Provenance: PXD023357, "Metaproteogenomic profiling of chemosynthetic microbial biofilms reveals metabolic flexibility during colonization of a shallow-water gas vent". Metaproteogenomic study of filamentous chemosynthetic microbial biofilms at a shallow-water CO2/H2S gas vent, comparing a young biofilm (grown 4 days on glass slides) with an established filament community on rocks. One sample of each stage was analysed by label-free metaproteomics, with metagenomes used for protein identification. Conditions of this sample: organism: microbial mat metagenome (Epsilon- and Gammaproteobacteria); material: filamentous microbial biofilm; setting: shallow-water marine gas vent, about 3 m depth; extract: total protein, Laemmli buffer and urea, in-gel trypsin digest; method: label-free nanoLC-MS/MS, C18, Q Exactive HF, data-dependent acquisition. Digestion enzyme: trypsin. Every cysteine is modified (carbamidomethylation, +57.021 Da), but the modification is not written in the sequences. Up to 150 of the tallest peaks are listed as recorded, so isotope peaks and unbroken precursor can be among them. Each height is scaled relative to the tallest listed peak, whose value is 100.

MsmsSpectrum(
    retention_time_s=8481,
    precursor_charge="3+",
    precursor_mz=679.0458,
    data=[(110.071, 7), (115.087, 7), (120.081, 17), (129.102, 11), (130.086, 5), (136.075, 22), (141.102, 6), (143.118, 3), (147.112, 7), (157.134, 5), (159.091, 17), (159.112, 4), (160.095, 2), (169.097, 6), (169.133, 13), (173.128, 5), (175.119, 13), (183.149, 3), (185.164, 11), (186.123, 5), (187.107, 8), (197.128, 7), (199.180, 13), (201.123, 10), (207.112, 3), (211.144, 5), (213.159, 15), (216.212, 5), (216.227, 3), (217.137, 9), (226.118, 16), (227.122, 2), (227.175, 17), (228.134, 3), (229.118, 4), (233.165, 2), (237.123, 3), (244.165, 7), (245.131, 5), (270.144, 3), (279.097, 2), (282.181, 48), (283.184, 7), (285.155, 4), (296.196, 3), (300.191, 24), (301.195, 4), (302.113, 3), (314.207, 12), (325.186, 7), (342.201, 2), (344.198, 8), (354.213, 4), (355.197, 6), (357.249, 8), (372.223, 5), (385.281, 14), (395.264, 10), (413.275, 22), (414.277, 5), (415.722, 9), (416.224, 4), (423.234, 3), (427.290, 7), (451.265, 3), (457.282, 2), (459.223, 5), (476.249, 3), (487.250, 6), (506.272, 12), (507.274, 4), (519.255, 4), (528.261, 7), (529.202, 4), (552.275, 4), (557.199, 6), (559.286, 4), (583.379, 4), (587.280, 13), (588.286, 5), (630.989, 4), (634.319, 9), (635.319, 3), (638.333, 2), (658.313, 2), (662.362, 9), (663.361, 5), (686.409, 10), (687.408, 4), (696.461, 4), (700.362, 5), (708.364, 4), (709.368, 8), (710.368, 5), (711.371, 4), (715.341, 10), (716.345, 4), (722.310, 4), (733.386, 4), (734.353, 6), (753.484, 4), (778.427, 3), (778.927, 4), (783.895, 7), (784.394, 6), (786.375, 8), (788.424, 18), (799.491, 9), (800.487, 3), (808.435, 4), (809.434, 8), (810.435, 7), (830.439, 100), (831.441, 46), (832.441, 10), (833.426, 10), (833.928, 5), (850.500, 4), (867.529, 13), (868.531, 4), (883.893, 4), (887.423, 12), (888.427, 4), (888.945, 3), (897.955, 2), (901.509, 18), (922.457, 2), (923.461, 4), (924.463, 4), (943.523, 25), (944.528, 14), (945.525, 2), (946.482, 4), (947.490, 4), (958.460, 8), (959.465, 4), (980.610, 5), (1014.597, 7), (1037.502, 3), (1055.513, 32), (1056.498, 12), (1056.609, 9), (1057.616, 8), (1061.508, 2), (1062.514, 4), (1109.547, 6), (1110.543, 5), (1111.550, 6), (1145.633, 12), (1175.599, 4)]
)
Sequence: KIDILIGNIPATAYETFR
Probability: 0.99
Theoretical neutral mass: 2034.1150 Da
Measured neutral mass: 2034.116 Da
Residues whose order the peaks leave open: K1-L5, T16-F17
Fragment matches: 120.081: F immonium | 136.075: Y immonium | 175.119: y1 | 423.234: y3 | 519.255: y9-18^2 | 528.261: y9^2 | 552.275: y4 | 583.379: b5 | 696.461: b6 | 715.341: y5 | 716.345: y5 isotope | 753.484: b7 | 786.375: y6 | 850.500: b8-17 | 867.529: b8 | 868.531: b8 isotope | 887.423: y7 | 888.427: y7 isotope | 958.460: y8 | 959.465: y8 isotope | 980.610: b9 | 1037.502: y9-18 | 1055.513: y9